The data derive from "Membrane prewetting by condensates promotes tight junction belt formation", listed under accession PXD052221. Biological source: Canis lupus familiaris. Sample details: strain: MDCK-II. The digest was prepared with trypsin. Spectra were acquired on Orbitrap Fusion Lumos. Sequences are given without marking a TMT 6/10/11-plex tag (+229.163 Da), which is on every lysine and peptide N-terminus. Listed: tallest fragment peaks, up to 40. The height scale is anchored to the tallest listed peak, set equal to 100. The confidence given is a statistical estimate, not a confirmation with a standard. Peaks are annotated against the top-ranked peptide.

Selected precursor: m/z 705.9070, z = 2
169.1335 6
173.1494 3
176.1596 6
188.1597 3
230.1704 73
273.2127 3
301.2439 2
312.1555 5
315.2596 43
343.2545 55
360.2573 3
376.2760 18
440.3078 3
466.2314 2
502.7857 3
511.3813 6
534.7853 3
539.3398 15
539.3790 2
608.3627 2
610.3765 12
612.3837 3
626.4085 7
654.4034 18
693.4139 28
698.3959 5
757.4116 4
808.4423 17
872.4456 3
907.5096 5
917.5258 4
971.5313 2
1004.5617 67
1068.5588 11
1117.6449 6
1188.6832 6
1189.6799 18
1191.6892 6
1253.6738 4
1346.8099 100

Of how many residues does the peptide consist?
A total of 8 residues.

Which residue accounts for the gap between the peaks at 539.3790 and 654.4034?
For a gap of 115.0244, the match is aspartate (D), with residue mass 115.0269.

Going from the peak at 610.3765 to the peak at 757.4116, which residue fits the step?
Here the gap is 147.0351, a match for methionine (M) with oxidation with its residue mass of 147.0354.

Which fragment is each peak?
376.28 = y1 +K, 539.34 = y2 +Y, 610.38 = y3 +A, 757.41 = y4 +M[+15.9949], 872.45 = y5 +D, 1068.56 = y7 +PV, 534.79 = y7(2+), 343.25 = b1 +L, 440.31 = b2 +P, 539.38 = b3 +V, 654.40 = b4 +D, 693.41 = y4-CH4SO, 808.44 = y5-CH4SO, 907.51 = y6-CH4SO, 1004.56 = y7-CH4SO, 502.79 = y7-CH4SO(2+), 315.26 = a1, 511.38 = a3, 626.41 = a4, 312.16 = internal PVD, 230.17 = whole tag

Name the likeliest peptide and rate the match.
LPVDM[+15.9949]AYK [very high]

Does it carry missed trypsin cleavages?
Count: 0.

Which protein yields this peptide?
Desmoplakin (DSP, A0A8I3P212), residues 2389 to 2396 (not unique: other genes encoding it, 1).

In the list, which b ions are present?
b1, b2, b3 and b4.

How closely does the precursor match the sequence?
Using the theoretical m/z of 705.9070, one obtains an error of 0.0 ppm.